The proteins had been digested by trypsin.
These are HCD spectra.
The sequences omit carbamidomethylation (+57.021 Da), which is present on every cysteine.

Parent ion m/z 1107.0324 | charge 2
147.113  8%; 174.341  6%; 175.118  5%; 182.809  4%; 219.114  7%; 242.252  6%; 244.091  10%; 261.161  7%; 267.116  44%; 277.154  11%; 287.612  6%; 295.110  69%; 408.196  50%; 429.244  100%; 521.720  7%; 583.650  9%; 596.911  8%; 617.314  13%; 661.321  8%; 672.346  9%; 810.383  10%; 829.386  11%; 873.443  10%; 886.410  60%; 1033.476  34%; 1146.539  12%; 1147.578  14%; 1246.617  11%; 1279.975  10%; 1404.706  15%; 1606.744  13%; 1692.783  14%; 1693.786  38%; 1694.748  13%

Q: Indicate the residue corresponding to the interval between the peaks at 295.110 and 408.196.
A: Delta = 113.086; match: leucine or isoleucine (L/I) (residue mass 113.084).

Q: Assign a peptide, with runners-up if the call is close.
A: MYLISSDGTVLFGPDGMPGQK (prob. 99%)

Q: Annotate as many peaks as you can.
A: y1 at 147.113 | int(LF) at 261.161 | a2 at 267.116 | int(YL) at 277.154 | b2 at 295.110 | b3 at 408.196 | y4 at 429.244 | y6 at 617.314 | y8 at 829.386 | y9 at 886.410 | y10 at 1033.476 | y17 at 1692.783

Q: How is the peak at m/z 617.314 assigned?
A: The peak at m/z 617.314 belongs to y6, i.e. the last 6 residues (GMPGQK), charge 1+.